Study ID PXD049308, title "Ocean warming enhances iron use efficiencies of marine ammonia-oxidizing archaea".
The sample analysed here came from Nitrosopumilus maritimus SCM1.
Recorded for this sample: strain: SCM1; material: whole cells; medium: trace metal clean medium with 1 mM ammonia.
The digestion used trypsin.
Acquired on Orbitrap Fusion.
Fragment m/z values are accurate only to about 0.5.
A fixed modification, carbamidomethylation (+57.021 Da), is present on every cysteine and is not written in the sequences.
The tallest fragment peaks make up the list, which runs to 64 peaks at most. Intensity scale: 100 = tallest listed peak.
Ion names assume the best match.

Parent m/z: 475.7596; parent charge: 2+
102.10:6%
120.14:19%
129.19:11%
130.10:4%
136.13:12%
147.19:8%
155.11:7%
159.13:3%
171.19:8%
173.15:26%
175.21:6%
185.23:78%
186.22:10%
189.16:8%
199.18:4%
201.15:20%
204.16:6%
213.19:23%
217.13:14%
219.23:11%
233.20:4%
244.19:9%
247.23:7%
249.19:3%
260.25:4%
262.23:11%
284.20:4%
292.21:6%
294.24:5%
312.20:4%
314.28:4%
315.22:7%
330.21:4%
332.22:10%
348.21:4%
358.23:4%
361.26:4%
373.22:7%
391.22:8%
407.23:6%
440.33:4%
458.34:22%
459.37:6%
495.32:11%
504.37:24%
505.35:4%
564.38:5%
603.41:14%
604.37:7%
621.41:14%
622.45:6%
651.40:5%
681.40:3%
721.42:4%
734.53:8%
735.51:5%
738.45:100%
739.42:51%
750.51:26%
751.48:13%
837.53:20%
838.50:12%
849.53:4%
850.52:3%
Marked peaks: 147.19 y1 +K, 204.16 y2 +G, 332.22 y3 +Q, 495.32 y4 +Y, 681.40 y5 +W, 738.45 y6 +G, 837.53 y7 +V, 213.19 b2 +IV, 129.19 y1-H2O, 314.28 y3-H2O, 315.22 y3-NH3, 721.42 y6-NH3, 185.23 a2, 136.13 immonium Y, 159.13 immonium W, 739.42 y6 M+1, 838.50 y7 M+1
First choice: IVGWYQGK, probability 99%
Modifications: none
Calculated monoisotopic mass: 949.5022 Da
Explained intensity: 47%
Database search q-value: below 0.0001
Protein match: Carbamoyltransferase (Nmar_0127, A9A1Q6)
Residues: 408-415
Taxon: Nitrosopumilus maritimus